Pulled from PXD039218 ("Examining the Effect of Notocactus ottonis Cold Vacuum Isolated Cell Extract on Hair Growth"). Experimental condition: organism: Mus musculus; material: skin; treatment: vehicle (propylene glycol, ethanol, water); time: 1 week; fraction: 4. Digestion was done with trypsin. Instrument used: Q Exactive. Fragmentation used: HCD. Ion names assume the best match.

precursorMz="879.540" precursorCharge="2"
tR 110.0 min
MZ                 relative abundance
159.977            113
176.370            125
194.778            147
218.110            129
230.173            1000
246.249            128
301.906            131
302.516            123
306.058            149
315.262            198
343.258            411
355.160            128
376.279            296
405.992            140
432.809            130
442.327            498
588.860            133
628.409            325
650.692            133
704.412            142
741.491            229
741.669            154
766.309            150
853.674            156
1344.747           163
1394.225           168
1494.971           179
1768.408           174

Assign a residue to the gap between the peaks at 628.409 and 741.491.
A difference of 113.082 is observed; it matches leucine or isoleucine (L/I), residue mass 113.084.

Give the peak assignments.
- y1, 376.28
- b1, 343.26
- b2, 442.33
- b3, 628.41
- b4, 741.49
- a1, 315.26
- whole tag, 230.17

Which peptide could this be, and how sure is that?
- (tmt)-LVWLLEAAQEK(tmt): 99%